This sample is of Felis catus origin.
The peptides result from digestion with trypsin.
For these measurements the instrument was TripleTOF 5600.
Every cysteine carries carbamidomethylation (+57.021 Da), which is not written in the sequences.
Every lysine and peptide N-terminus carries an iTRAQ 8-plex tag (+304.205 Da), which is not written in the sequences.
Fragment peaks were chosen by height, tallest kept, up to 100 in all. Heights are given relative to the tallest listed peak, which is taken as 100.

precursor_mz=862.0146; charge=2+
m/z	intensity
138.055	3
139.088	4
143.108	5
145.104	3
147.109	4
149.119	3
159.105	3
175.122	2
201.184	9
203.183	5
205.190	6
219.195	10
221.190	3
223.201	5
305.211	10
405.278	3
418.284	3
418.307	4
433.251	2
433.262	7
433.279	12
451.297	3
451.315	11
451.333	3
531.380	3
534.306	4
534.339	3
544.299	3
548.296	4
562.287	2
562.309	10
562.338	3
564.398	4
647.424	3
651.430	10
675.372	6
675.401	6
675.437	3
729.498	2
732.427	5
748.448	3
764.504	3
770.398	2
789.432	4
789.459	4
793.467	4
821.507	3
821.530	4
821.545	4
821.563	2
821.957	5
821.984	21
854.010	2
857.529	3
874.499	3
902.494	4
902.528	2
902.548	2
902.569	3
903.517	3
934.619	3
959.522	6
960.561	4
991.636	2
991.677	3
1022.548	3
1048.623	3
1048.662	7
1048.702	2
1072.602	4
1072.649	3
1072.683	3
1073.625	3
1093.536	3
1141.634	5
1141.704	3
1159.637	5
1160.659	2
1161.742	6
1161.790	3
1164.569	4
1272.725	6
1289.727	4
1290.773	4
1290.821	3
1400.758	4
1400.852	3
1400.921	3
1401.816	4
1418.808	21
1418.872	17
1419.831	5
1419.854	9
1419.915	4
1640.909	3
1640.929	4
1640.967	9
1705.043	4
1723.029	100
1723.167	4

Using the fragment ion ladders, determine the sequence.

A neutral mass of 1722.015 Da follows from the precursor at m/z 862.0146 with charge 2+.

From a start of water plus a proton (19.018), the y ions read from the C-terminal end:
y1 451.315: +432.297 = K(+304.21)
y2 564.398: +113.083 = L/I
y3 651.430: +87.032 = S
y4 764.504: +113.074 = L/I
y5 821.545: +57.041 = G
y6 934.619: +113.074 = L/I
y7 991.636: +57.017 = G
y8 1048.662: +57.026 = G
y9 1161.742: +113.080 = L/I
y10 1290.773: +129.031 = E
Intact peptide (MH+) less the final y ion: 432.25 = Q with the terminal +304.21

Starting from a proton (1.007), the b series reads from the N-terminus:
b1 433.279: +432.272 = Q with the terminal +304.21
b2 562.309: +129.030 = E
b3 675.401: +113.092 = L/I
b4 732.427: +57.026 = G
b5 789.432: +57.005 = G
b6 902.528: +113.096 = L/I
b8 1072.649: +170.121 = a gap, perhaps A + V, or G + L/I
Delta (MH+ - H2O - last b): 632.36 = a stretch that the mass alone does not identify

Match: QELGGLGISIK, calculated mass 1722.050 Da. The mass differences alone cannot distinguish L from I.

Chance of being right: 90%
Peaks accounted for:
mz,ion
451.32,y1
564.40,y2
651.43,y3
764.50,y4
821.55,y5
934.62,y6
991.64,y7
1048.66,y8
1161.74,y9
1290.77,y10
433.28,b1
562.31,b2
675.40,b3
732.43,b4
789.43,b5
902.53,b6
959.52,b7
1072.65,b8
1159.64,b9
1272.73,b10
544.30,b2-18
1141.63,b9-18
405.28,a1
534.31,a2
305.21,cleaved tag